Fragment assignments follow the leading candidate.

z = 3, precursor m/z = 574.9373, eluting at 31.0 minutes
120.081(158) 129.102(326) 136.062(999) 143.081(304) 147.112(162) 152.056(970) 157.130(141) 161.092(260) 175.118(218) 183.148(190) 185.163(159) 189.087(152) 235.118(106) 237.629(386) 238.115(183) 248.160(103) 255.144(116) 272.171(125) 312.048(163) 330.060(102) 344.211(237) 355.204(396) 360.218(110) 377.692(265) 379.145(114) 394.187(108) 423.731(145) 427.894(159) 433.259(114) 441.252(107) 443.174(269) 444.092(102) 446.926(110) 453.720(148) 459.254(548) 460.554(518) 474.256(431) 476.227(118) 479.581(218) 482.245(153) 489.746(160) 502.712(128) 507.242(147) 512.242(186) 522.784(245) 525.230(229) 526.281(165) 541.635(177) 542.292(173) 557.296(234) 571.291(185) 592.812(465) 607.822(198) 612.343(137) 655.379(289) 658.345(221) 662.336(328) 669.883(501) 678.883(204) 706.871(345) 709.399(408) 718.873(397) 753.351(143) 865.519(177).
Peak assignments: 147.112 -> y1, 248.160 -> y2, 459.254 -> y4, 753.351 -> y6, 482.245 -> y8++, 512.242 -> y12+++, 189.087 -> b2, 129.102 -> y1-H2O, 542.292 -> y5-H3PO4, 655.379 -> y6-H3PO4, 865.519 -> y8-H3PO4, 433.259 -> y8-H3PO4++, 718.873 -> y12-H3PO4++, 662.336 -> b6-H3PO4, 161.092 -> a2
Matches:
1) STPHRT(ph)PIIT(ph)PNTK (confidence 0.75)
2) ST(ph)PHRTPIIT(ph)PNTK (confidence 0.15)
3) S(ph)TPHRTPIIT(ph)PNTK (confidence 0.10)
The site of the modification is ambiguous.
Taxon: Homo sapiens
Measured neutral mass: 1721.790 Da

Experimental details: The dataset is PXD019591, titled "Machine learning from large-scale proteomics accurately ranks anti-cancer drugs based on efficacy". The sample analysed here came from Homo sapiens. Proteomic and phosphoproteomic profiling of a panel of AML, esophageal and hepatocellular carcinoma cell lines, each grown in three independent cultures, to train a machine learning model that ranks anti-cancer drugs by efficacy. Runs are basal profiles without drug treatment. enzyme=trypsin. The instrument used was Q Exactive Plus.